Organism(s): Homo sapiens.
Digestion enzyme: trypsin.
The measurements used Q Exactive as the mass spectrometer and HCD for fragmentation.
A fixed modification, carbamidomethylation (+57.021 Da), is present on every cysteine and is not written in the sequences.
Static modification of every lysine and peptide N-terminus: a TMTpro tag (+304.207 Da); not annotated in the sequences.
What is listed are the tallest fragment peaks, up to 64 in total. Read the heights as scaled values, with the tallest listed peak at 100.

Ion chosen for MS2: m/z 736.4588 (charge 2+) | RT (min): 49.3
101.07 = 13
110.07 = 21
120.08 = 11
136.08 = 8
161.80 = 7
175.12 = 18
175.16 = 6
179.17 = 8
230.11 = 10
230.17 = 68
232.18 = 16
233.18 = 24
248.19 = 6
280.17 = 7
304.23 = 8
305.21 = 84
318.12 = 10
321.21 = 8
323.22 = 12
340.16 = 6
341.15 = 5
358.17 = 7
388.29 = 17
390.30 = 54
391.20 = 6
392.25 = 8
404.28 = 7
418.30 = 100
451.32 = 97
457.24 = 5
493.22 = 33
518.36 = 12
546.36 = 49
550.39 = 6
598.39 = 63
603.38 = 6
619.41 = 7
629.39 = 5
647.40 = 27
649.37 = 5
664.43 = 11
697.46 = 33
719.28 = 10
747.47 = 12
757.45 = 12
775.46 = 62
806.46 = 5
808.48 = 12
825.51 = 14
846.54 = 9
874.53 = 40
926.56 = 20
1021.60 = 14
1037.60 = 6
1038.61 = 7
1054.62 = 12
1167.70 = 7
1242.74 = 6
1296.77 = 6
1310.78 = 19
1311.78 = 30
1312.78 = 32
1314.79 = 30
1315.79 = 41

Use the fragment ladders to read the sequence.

The precursor's neutral mass is 1470.903 Da, given m/z 736.4588 and charge 2+.

y series | from C-terminus | start H2O + H+ (19.018):
y1 451.32: +432.30 = K(+304.21)
y2 598.39: +147.07 = F
y3 697.46: +99.07 = V
y4 825.51: +128.05 = Q
y5 926.56: +101.05 = T
y6 1054.62: +128.06 = Q
Step from the final y ion to the whole peptide (MH+): 417.29 = L/I with the terminal +304.21

b series, read from the N-terminus, beginning at a proton (1.007):
b1 418.30: +417.29 = L/I with the terminal +304.21
b2 546.36: +128.06 = Q
b3 647.40: +101.04 = T
b4 775.46: +128.06 = Q
b5 874.53: +99.07 = V
b6 1021.60: +147.07 = F
Step from the final b ion to the whole peptide (MH+ - H2O): 432.30 = K(+304.21)

Matched to LQTQVFK, 1470.906 Da calc. Note that the steps do not separate L from I.

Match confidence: 0.99
Peak assignments: 101.07 -> imm Q, 120.08 -> imm F, 230.11 -> internal QT, 305.21 -> intact tag, 340.16 -> internal QTQ-H2O, 358.17 -> internal QTQ, 390.30 -> a1, 418.30 -> b1, 451.32 -> y1, 457.24 -> internal QTQV, 518.36 -> a2, 546.36 -> b2, 598.39 -> y2, 619.41 -> a3, 629.39 -> b3-H2O, 647.40 -> b3, 697.46 -> y3, 747.47 -> a4, 757.45 -> b4-H2O, 775.46 -> b4, 808.48 -> y4-NH3, 825.51 -> y4, 846.54 -> a5, 874.53 -> b5, 926.56 -> y5, 1021.60 -> b6, 1054.62 -> y6